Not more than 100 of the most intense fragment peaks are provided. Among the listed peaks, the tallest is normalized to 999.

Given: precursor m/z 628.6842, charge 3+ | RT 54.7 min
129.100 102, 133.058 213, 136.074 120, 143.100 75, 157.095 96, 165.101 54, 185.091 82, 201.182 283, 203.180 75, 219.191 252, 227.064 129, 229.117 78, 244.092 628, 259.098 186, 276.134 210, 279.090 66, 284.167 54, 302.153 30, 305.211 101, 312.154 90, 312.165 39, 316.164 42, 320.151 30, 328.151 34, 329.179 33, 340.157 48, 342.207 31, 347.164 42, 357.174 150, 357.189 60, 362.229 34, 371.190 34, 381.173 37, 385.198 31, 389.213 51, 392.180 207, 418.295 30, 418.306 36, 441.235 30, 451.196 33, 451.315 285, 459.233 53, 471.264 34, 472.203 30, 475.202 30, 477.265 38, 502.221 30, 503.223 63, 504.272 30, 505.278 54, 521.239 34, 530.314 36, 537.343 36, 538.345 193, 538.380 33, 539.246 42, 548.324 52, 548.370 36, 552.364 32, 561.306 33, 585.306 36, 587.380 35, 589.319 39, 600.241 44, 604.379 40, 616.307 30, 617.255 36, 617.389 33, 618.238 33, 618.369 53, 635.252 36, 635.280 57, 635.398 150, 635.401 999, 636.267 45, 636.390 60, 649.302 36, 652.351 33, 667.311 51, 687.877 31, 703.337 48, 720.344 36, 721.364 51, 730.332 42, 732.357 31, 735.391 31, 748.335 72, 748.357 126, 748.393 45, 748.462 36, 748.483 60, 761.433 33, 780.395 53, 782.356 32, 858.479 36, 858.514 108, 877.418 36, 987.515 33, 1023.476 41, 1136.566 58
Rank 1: DQIYDIFQLLPSK[iTRAQ8plex] (confidence 99%)
PTMs: an iTRAQ 8-plex tag on K13; Calculated monoisotopic mass: 1883.0347 Da; Precursor mass error: -2.1 ppm; Share of listed intensity explained: 43%; Bonds covered: 8 of 12; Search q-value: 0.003; Neutral mass: 1883.031 Da
Fragment ions: 635.401 y3 | 244.092 b2 | 451.315 y1 | 392.180 internal IYD | 538.345 y2 | 357.174 b3 | 227.064 b2-NH3 | 748.357 b6 | 136.074 imm. Y | 305.211 cleaved tag | 748.483 y4 | 1136.566 b9 | 618.369 y3-NH3 | 730.332 b6-H2O | 539.246 internal YDIF | 1023.476 b8 | 617.255 b5-H2O | 877.418 b7-H2O | 329.179 a3 | 618.238 b5-NH3 | 617.389 y3-H2O | 502.221 b4-H2O

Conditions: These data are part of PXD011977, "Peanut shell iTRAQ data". organism=Arachis hypogaea. Recorded for this sample: run type: fraction series; material: shell; extract: high-pH reversed-phase peptide fraction; itraq channels: mixed treatment conditions. Cleavage enzyme: trypsin. Note that the instrument was TripleTOF 5600.